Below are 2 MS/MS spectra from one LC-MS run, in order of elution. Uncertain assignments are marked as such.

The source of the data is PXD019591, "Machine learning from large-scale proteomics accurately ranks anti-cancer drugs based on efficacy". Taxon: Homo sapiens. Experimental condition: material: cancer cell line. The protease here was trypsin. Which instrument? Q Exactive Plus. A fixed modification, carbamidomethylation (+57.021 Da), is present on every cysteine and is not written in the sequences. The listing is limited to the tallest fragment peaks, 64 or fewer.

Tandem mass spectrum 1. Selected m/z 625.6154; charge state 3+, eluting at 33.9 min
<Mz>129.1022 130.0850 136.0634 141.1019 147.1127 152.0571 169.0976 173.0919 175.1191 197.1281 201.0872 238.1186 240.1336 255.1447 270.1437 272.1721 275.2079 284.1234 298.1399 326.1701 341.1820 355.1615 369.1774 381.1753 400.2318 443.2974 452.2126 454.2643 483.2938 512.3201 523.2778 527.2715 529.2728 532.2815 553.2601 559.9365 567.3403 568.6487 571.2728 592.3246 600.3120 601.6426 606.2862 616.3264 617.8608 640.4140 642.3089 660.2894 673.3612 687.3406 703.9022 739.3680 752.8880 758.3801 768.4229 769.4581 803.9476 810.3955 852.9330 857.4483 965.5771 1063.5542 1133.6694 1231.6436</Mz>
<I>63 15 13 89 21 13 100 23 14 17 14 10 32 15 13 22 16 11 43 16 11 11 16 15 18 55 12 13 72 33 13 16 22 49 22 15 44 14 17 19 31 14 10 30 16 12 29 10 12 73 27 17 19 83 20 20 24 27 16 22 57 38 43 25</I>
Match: NKTSTTSS[+79.9663]MVASAEQPR
Conf.: 35%
Lower-ranked matches: NKTSTTS[+79.9663]SMVASAEQPR, probability 30%; NKTS[+79.9663]TTSSMVASAEQPR, probability 10%; NKTSTT[+79.9663]SSMVASAEQPR, probability 10%
Same sequence; the site is what is uncertain.
Explained peaks for the leading candidate: {"175.12": "y(1)", "255.14": "y(2)-NH3", "272.17": "y(2)", "355.16": "EQP internal", "400.23": "y(3)", "529.27": "y(4)", "600.31": "y(5)", "687.34": "y(6)", "758.38": "y(7)", "857.45": "y(8)"}

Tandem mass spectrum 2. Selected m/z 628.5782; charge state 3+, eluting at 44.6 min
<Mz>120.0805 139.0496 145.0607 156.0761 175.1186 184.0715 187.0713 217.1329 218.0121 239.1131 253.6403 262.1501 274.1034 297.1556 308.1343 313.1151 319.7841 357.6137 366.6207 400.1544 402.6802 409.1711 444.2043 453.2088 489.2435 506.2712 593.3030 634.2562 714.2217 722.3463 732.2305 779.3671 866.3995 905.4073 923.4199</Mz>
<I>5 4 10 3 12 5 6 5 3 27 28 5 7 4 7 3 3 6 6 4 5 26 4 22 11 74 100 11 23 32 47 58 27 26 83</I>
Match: THS[+79.9663]TSS[+79.9663]SLGSGESPFSR
Conf.: 25%
Lower-ranked matches: THS[+79.9663]TS[+79.9663]SSLGSGESPFSR, probability 20%; THS[+79.9663]TSSS[+79.9663]LGSGESPFSR, probability 15%; THS[+79.9663]T[+79.9663]SSSLGSGESPFSR, probability 10%
Same sequence; the site is what is uncertain.
Explained peaks for the leading candidate: {"120.08": "imm F", "145.06": "GS internal", "175.12": "y(1)", "187.07": "GE internal", "239.11": "b(2)", "253.64": "y(4)++", "262.15": "y(2)", "274.10": "SGE internal", "297.16": "y(5)++", "308.13": "b(3)-H3PO4", "453.21": "y(9)-H2O++", "489.24": "y(4)-NH3", "506.27": "y(4)", "593.30": "y(5)", "722.35": "y(6)", "779.37": "y(7)", "866.40": "y(8)", "905.41": "y(9)-H2O", "923.42": "y(9)"}